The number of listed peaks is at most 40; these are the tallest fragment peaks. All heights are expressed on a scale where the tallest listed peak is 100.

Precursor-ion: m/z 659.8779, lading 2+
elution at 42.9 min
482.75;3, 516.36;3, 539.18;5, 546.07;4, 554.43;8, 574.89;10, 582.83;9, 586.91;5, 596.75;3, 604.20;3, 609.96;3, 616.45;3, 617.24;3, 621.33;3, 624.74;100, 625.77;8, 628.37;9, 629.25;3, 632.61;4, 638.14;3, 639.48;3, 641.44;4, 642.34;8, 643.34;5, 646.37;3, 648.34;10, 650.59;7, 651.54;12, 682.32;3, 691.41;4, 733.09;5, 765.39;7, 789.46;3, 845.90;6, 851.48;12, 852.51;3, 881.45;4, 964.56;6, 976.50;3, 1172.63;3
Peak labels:
* 554.43 = y5
* 691.41 = y6 +H
* 851.48 = y7 +C[+57.0215]
* 964.56 = y8 +L
* 482.75 = y8++
* 574.89 = y10++ +AL
* 628.37 = b6
* 765.39 = b7 +H
* 976.50 = b9 +PN
* 1172.63 = b11 +PV
* 629.25 = b6 iso1
* 852.51 = y7 iso1
Sequence: GLALLC[+57.0215]HPNPVK
Conf.: high, 99%
Chemical formula: C59H99N17O15S; Monoisotopic mass: 1317.7227 Da; Explained intensity: 24%; Cleavages seen: 7 of 11; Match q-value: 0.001; Stretches of unproven order: G1-L2, A3-L4, P8-N9, P10-V11

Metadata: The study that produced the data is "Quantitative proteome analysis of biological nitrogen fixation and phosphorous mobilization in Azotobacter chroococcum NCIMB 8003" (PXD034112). Conditions of this sample: organism: Azotobacter chroococcum; strain: NCIMB 8003; material: cells. Digestion enzyme: trypsin. Data were collected with CID fragmentation on Orbitrap Fusion. Fragment masses are of low resolution, good to about 0.5 m/z.